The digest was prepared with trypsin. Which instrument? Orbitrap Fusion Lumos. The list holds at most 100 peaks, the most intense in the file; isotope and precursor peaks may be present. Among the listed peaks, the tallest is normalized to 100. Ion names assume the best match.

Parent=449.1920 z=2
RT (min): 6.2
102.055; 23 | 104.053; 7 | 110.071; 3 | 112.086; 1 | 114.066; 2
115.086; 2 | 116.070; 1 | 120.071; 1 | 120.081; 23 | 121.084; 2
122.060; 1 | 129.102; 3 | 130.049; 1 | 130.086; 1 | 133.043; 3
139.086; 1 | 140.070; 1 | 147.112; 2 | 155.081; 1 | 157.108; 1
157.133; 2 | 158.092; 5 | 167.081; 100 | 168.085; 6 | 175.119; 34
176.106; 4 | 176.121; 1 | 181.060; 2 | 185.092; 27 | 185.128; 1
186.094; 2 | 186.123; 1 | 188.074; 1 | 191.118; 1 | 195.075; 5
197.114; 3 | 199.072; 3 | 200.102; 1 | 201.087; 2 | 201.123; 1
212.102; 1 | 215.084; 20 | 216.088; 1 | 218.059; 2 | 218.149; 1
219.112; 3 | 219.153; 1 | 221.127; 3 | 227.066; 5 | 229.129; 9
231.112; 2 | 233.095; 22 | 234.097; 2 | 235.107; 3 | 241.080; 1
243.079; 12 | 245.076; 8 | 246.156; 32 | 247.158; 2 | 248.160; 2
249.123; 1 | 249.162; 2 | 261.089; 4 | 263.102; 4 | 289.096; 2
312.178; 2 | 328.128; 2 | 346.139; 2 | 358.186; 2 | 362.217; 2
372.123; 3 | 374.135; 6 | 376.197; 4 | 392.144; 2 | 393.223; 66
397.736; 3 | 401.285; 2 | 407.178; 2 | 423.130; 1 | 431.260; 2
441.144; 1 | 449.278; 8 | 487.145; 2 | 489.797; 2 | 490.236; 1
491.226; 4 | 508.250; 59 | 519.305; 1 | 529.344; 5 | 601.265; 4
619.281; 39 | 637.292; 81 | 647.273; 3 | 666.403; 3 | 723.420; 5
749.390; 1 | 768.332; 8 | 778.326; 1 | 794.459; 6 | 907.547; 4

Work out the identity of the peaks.
mz,ion
102.055,a1
104.053,Imm-M
112.086,Imm-R-NH3
120.081,Imm-F
121.084,Imm-F 13C
157.108,y1-H2O
158.092,y1-NH3
175.119,y1
176.121,y1 13C
191.118,internal-FA-CO
219.112,internal-FA
227.066,internal-ED-H2O
229.129,y2-NH3
233.095,a2
234.097,a2 13C
235.107,internal-DF-CO
243.079,b2-H2O
245.076,internal-ED
246.156,y2
247.158,y2 13C
261.089,b2
263.102,internal-DF
372.123,b3-H2O
374.135,internal-EDF-H2O
376.197,y3-NH3
392.144,internal-EDF
393.223,y3
487.145,b4-H2O
490.236,y4-H2O
491.226,y4-NH3
508.250,y4
619.281,y5-H2O
637.292,y5
768.332,y6

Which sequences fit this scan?
  EMEDFAR (prob. 99%)

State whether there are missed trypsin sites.
No, none.

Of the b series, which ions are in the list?
b2.